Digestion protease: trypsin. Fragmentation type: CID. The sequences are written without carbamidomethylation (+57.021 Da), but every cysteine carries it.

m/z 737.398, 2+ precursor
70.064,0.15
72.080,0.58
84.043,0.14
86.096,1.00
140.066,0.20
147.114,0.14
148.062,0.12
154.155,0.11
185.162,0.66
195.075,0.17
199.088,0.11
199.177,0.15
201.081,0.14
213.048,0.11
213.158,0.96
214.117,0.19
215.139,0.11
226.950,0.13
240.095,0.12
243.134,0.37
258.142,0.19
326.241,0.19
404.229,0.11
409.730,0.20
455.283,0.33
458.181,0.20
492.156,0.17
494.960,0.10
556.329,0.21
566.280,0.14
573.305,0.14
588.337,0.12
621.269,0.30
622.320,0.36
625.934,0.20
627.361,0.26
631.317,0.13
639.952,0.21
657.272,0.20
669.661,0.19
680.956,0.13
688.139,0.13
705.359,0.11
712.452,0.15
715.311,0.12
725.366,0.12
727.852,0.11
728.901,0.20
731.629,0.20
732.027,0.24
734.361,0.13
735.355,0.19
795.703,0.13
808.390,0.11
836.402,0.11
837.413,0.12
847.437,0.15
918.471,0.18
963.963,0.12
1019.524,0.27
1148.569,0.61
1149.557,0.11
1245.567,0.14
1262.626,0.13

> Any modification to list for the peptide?
Modifications to report: none.

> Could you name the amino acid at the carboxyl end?
Lysine, written K.

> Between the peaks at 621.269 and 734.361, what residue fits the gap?
Observed 113.092, residue mass 113.084, matched to leucine or isoleucine (L/I).

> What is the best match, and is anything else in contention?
{"VIIETALLTDEEK": "highly likely"}

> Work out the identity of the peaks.
147.11: y1 +K
621.27: y5
734.36: y6 +L
847.44: y7 +L
918.47: y8 +A
1019.52: y9 +T
1148.57: y10 +E
631.32: y11 2+ +I
213.16: b2 +VI
326.24: b3 +I
455.28: b4 +E
556.33: b5 +T
627.36: b6 +A
258.14: y2-H2O
566.28: y10-NH3 2+
622.32: y11-H2O 2+
185.16: a2
215.14: LT internal
243.13: IE internal
72.08: Imm-V
84.04: Imm-E-H2O
86.10: Imm-L/I

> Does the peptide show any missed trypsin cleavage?
There are none.

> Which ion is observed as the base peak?
m/z 86.096 is labelled Imm-L/I, which refers to the immonium ion of leucine or isoleucine.